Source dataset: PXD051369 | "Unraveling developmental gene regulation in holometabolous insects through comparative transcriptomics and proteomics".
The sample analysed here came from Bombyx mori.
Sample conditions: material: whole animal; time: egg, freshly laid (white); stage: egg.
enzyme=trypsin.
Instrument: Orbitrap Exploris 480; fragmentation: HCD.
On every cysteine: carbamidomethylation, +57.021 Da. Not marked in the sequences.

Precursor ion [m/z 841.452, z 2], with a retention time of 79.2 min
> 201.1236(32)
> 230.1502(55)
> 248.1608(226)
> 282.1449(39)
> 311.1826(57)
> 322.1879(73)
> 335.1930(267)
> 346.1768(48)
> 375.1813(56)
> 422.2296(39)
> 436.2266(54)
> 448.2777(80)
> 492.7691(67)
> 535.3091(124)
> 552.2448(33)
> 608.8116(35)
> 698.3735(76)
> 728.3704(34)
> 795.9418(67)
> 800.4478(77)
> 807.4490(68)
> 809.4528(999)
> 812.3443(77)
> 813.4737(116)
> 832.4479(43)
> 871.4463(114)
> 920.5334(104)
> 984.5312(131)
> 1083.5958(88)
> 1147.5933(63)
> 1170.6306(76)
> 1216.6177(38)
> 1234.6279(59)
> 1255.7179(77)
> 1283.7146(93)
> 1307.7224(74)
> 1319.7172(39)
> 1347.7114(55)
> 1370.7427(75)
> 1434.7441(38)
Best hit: AM(ox)RPAQSILYSLSTK
ID confidence: firm
PTMs: oxidation on M2 | Molecular formula: C73H124N20O23S | Calculated mass: 1680.8869 Da | Matched intensity: 83% | Bond coverage: 7 of 14 | Measured neutral mass: 1680.889 Da | Peptide ends: one end was not made by the enzyme
Peaks accounted for:
> 201.1236(32) [internal SI]
> 230.1502(55) [y2-18]
> 248.1608(226) [y2]
> 282.1449(39) [?]
> 311.1826(57) [b3-64]
> 322.1879(73) [?]
> 335.1930(267) [y3]
> 346.1768(48) [?]
> 375.1813(56) [b3]
> 422.2296(39) [?]
> 436.2266(54) [b8^2]
> 448.2777(80) [y4]
> 492.7691(67) [b9^2]
> 535.3091(124) [y5]
> 552.2448(33) [?]
> 608.8116(35) [b11-18^2]
> 698.3735(76) [y6]
> 728.3704(34) [?]
> 795.9418(67) [?]
> 800.4478(77) [?]
> 807.4490(68) [b8-64]
> 809.4528(999) [precursor-64^2]
> 812.3443(77) [?]
> 813.4737(116) [?]
> 832.4479(43) [precursor-18^2]
> 871.4463(114) [b8]
> 920.5334(104) [b9-64]
> 984.5312(131) [b9]
> 1083.5958(88) [b10-64]
> 1147.5933(63) [b10]
> 1170.6306(76) [b11-64]
> 1216.6177(38) [b11-18]
> 1234.6279(59) [b11]
> 1255.7179(77) [?]
> 1283.7146(93) [b12-64]
> 1307.7224(74) [y12]
> 1319.7172(39) [a12]
> 1347.7114(55) [b12]
> 1370.7427(75) [b13-64]
> 1434.7441(38) [b13]